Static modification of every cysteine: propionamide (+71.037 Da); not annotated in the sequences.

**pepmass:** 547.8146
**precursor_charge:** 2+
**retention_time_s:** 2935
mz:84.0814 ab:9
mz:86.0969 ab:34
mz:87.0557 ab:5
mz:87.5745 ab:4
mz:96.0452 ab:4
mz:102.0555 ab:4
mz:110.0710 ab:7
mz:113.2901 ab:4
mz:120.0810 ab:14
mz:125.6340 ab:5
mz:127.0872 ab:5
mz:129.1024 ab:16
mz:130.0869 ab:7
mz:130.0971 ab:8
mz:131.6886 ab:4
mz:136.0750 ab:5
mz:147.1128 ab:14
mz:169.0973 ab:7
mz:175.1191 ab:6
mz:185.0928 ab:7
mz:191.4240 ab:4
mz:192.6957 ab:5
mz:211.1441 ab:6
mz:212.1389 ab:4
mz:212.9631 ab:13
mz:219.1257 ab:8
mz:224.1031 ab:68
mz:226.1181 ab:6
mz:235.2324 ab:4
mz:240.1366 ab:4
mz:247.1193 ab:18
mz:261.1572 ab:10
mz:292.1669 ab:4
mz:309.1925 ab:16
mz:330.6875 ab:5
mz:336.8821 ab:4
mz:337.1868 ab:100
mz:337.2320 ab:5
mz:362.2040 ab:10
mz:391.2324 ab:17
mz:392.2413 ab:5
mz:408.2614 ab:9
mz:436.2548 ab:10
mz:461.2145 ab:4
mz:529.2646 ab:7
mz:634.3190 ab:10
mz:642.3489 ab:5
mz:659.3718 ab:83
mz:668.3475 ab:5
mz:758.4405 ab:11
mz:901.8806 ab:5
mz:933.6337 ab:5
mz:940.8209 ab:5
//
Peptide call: APAPVEKSPAK
Certainty: 0.95
Mods: none
Elemental formula: C49H83N13O15
Calculated mass: 1093.6132 Da
Error: +1.4 ppm
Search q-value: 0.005
Organism: Bos taurus
Peak identities: 147.1128 (y1), 659.3718 (y6), 758.4405 (y7), 169.0973 (b2), 240.1366 (b3), 337.1868 (b4), 436.2548 (b5), 129.1024 (y1-H2O), 130.0869 (y1-NH3), 642.3489 (y6-NH3), 212.1389 (a3), 309.1925 (a4), 408.2614 (a5), 84.0814 (K-NH3 immonium), 102.0555 (E immonium)

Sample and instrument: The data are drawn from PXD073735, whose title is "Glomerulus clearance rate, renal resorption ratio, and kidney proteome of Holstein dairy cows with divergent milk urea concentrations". The sample derives from Bos taurus. Conditions of this sample: strain: German Holstein; material: kidney cortex and medulla; medium: total mixed ration, 15% crude protein. The digesting enzyme was trypsin. The instrument used was Q Exactive HF.